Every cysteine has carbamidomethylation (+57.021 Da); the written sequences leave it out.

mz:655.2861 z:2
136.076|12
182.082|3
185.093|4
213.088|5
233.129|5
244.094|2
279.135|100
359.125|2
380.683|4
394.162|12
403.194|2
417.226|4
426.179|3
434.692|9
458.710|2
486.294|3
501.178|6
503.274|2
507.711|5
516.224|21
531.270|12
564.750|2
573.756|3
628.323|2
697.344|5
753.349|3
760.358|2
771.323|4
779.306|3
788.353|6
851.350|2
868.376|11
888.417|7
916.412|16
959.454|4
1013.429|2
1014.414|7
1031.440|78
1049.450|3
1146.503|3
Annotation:
136.076  imm. Y
182.082  y1
185.093  internal DP-CO
213.088  internal DP
233.129  a2
244.094  internal QD
279.135  y2
394.162  y3
417.226  b3
458.710  b7 2+
501.178  internal PCQD
503.274  a4
507.711  b8-NH3 2+
516.224  b8 2+
531.270  b4
564.750  b9 2+
573.756  y9 2+
628.323  b5
753.349  internal PRNPCQ
760.358  a6
771.323  b6-NH3
779.306  y6
788.353  b6
888.417  a7
916.412  b7
1013.429  b8-H2O
1014.414  b8-NH3
1031.440  b8
1049.450  y8
1146.503  y9
Match: YPRNPCQDPY
Probability: 99%
Could also be: none found
Chemical formula: C57H80N16O18S
Monoisotopic mass: 1308.5557 Da
Precursor error: +1.5 ppm
Intensity explained: 88%
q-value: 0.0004
Protein match: EGF-containing fibulin-like extracellular matrix protein 1 (EFEMP1, Q12805)
Position in protein: 360-369
Neutral mass: 1308.558 Da
Cleavage: one end was not made by the enzyme

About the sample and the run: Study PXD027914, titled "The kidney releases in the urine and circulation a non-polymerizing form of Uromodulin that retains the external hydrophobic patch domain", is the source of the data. Material from Homo sapiens was analysed. Sample conditions: method: Orbitrap Fusion Lumos, chymotrypsin digest, EThcD. Digestion of the proteins employed chymotrypsin. These are HCD spectra.